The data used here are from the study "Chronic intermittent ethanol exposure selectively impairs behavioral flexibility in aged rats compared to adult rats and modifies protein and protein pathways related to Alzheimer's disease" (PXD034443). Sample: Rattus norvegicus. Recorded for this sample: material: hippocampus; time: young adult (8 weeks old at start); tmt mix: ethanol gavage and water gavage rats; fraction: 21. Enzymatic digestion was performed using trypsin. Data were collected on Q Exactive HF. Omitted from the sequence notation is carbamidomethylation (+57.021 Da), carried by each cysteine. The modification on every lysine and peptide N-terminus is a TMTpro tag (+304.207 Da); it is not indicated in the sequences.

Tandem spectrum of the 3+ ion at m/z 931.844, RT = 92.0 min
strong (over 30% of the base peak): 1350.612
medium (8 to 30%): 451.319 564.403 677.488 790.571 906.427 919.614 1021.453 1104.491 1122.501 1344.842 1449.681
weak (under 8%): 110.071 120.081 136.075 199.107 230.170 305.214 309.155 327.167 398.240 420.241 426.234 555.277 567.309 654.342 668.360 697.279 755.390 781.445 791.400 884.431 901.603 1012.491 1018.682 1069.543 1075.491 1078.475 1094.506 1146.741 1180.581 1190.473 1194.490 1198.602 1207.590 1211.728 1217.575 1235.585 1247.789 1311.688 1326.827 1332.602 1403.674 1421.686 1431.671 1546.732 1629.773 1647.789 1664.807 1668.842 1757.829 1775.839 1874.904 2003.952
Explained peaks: 451.319 y1 +K, 564.403 y2 +I, 677.488 y3 +L, 790.571 y4 +L, 919.614 y5 +E, 1018.682 y6 +V, 1146.741 y7 +Q, 1247.789 y8 +T, 1344.842 y9 +P, 420.241 b1 +D, 567.309 b2 +F, 654.342 b3 +S, 791.400 b4 +H, 906.427 b5 +D, 1021.453 b6 +D, 1122.501 b7 +T, 1235.585 b8 +L, 1350.612 b9 +D, 1449.681 b10 +V, 1546.732 b11 +P, 1647.789 b12 +T, 1775.839 b13 +Q, 1874.904 b14 +V, 2003.952 b15 +E, 901.603 y5-H2O, 1326.827 y9-H2O, 1104.491 b7-H2O, 1217.575 b8-H2O, 1332.602 b9-H2O, 1431.671 b10-H2O, 1629.773 b12-H2O, 1757.829 b13-H2O, 1094.506 a7, 1207.590 a8, 1421.686 a10, 199.107 internal PT, 309.155 internal PTQ-H2O, 327.167 internal PTQ, 426.234 internal VPTQ, 555.277 internal PTQVE, 668.360 internal PTQVEL, 110.071 Imm-H, 120.081 Imm-F, 305.214 whole tag
Candidate peptides:
* DFSHDDTLDVPTQVELLIK - secure
PTMs: only the fixed ones; Chemical formula: C113[13C]14H203N25[15N]4O40; Monoisotopic mass: 2792.5093 Da; Bond coverage: 18 of 18; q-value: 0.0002; Neutral mass: 2792.510 Da; Order not fixed by the main ion series: none